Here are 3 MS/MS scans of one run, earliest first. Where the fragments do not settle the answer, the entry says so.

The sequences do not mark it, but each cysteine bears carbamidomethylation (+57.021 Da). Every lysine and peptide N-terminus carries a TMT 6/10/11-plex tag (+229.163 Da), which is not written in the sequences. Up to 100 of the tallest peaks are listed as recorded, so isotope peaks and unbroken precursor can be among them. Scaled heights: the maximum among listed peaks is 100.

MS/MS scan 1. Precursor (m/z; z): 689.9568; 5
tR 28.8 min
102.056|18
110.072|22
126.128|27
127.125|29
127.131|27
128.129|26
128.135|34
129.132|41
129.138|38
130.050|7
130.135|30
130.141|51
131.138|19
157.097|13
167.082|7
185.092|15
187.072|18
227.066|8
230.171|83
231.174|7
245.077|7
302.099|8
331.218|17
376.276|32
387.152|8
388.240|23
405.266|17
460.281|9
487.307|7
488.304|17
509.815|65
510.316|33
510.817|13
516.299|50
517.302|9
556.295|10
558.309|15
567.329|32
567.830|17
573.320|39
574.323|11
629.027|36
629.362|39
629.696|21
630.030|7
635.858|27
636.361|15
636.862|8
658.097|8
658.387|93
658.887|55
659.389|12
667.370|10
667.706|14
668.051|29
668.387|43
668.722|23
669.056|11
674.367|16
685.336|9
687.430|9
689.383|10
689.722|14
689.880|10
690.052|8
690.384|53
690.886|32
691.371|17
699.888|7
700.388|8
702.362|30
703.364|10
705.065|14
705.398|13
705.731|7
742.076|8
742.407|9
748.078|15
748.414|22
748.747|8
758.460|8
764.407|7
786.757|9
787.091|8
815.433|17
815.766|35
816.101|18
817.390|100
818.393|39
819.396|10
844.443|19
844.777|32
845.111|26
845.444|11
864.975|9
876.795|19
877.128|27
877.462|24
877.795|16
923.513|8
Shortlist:
- TGQGEDPSSDELDKEQHDVTNATRK at M+1 (0.99)
Cleavages seen: 19 of 24; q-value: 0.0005; From protein: E3 UFM1-protein ligase 1 (Ufl1, Q8CCJ3)
Annotation: 376.276 -> y1, 460.281 -> y6++, 509.815 -> y7++, 567.329 -> y8++, 635.858 -> y9++, 699.888 -> y10++, 764.407 -> y11++, 629.027 -> y12+++, 667.370 -> y13+++, 705.065 -> y14+++, 748.078 -> y15+++, 815.433 -> y17+++, 844.443 -> y18+++, 876.795 -> y19+++, 331.218 -> b1, 388.240 -> b2, 516.299 -> b3, 573.320 -> b4, 702.362 -> b5, 817.390 -> b6, 687.430 -> y4-NH3, 556.295 -> b4-NH3, 685.336 -> b5-NH3, 488.304 -> a3, 674.367 -> a5, 157.097 -> int(PS-CO), 167.082 -> int(PS-H2O), 185.092 -> int(PS), 187.072 -> int(GE), 227.066 -> int(ED-H2O), 245.077 -> int(ED), 302.099 -> int(GED), 387.152 -> int(DPSS), 487.307 -> int(KE), 102.056 -> imm. E, 110.072 -> imm. H, 230.171 -> whole tag, 126.128 -> reporter ion, 127.125 -> reporter ion, 127.131 -> reporter ion, 128.129 -> reporter ion, 128.135 -> reporter ion, 129.132 -> reporter ion, 129.138 -> reporter ion, 130.135 -> reporter ion, 130.141 -> reporter ion, 131.138 -> reporter ion, 231.174 -> whole tag isotope, 510.316 -> y7++ isotope, 510.817 -> y7++ 2nd isotope, 517.302 -> b3 isotope, 567.830 -> y8++ isotope, 574.323 -> b4 isotope, 629.362 -> y12+++ isotope, 629.696 -> y12+++ 2nd isotope, 630.030 -> y12+++ 3rd isotope, 636.361 -> y9++ isotope, 636.862 -> y9++ 2nd isotope, 667.706 -> y13+++ isotope, 700.388 -> y10++ isotope, 703.364 -> b5 isotope, 705.398 -> y14+++ isotope, 705.731 -> y14+++ 2nd isotope, 748.414 -> y15+++ isotope, 748.747 -> y15+++ 2nd isotope, 815.766 -> y17+++ isotope, 816.101 -> y17+++ 2nd isotope, 818.393 -> b6 isotope, 819.396 -> b6 2nd isotope, 844.777 -> y18+++ isotope, 845.111 -> y18+++ 2nd isotope, 845.444 -> y18+++ 3rd isotope, 877.128 -> y19+++ isotope, 877.462 -> y19+++ 2nd isotope, 877.795 -> y19+++ 3rd isotope

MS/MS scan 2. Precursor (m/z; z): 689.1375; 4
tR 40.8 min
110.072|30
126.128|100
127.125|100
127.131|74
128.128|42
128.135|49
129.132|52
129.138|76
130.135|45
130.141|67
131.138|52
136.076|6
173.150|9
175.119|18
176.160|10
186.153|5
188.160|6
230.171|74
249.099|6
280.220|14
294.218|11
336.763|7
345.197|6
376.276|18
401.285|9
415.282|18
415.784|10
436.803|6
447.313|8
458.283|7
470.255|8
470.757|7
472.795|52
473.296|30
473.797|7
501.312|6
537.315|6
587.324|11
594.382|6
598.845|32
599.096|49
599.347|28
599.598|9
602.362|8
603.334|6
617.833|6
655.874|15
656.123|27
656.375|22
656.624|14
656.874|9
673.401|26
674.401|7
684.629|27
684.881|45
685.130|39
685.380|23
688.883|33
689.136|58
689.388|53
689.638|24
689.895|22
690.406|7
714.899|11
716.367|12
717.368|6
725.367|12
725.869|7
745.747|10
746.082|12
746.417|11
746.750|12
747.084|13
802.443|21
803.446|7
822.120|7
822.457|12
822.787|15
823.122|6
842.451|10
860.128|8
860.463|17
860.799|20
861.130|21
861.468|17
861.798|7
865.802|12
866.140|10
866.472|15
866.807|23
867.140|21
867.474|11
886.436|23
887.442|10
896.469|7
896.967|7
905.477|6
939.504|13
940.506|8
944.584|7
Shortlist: no peptide assigned

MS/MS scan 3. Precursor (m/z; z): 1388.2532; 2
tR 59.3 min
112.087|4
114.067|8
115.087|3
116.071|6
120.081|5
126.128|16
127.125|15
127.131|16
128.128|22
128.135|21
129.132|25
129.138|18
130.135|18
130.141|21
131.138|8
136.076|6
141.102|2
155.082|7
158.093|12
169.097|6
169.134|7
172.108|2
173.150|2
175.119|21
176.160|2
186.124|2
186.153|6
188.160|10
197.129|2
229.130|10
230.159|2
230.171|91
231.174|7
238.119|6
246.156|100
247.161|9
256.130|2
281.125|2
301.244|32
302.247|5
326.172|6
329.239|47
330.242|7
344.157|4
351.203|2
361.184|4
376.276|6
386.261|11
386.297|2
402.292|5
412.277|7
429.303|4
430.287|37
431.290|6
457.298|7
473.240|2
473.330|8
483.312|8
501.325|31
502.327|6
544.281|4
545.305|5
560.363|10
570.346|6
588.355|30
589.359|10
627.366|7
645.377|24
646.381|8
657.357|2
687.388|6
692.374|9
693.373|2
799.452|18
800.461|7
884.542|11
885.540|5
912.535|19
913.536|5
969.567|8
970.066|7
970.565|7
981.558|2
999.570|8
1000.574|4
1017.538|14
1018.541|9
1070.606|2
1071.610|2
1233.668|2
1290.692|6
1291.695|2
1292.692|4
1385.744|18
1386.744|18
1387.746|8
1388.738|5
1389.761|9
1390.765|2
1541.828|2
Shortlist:
- VTASGPGLSAYGVPASLPVEFAIDAR at M+1 (0.99)
Cleavages seen: 18 of 25; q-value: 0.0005; From protein: Filamin-B (Flnb, Q80X90)
Annotation: 175.119 -> y1, 246.156 -> y2, 361.184 -> y3, 545.305 -> y5, 692.374 -> y6, 1017.538 -> y9, 1385.744 -> y13, 329.239 -> b1, 430.287 -> b2, 501.325 -> b3, 588.355 -> b4, 645.377 -> b5, 799.452 -> b7, 912.535 -> b8, 999.570 -> b9, 1070.606 -> b10, 1233.668 -> b11, 1290.692 -> b12, 158.093 -> y1-NH3, 229.130 -> y2-NH3, 344.157 -> y3-NH3, 412.277 -> b2-H2O, 483.312 -> b3-H2O, 570.346 -> b4-H2O, 627.366 -> b5-H2O, 981.558 -> b9-H2O, 301.244 -> a1, 402.292 -> a2, 473.330 -> a3, 560.363 -> a4, 884.542 -> a8, 1387.746 -> parent++, 141.102 -> int(PA-CO), 155.082 -> int(GP), 169.097 -> int(PA), 169.134 -> int(VP-CO), 197.129 -> int(VP), 238.119 -> int(PAS-H2O), 256.130 -> int(PAS), 326.172 -> int(PVE), 473.240 -> int(PVEF), 544.281 -> int(PVEFA), 657.357 -> int(PVEFAI), 112.087 -> imm. R-NH3, 120.081 -> imm. F, 136.076 -> imm. Y, 230.171 -> whole tag, 126.128 -> reporter ion, 127.125 -> reporter ion, 127.131 -> reporter ion, 128.128 -> reporter ion, 128.135 -> reporter ion, 129.132 -> reporter ion, 129.138 -> reporter ion, 130.135 -> reporter ion, 130.141 -> reporter ion, 131.138 -> reporter ion, 231.174 -> whole tag isotope, 247.161 -> y2 isotope, 302.247 -> a1 isotope, 330.242 -> b1 isotope, 431.290 -> b2 isotope, 502.327 -> b3 isotope, 589.359 -> b4 isotope, 646.381 -> b5 isotope, 693.373 -> y6 isotope, 800.461 -> b7 isotope, 885.540 -> a8 isotope, 913.536 -> b8 isotope, 1000.574 -> b9 isotope, 1018.541 -> y9 isotope, 1071.610 -> b10 isotope, 1291.695 -> b12 isotope, 1386.744 -> y13 isotope

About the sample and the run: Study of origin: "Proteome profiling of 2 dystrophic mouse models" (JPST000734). Organism(s): Mus musculus. The sample was digested using trypsin. Note that the data were acquired on Q Exactive with HCD fragmentation.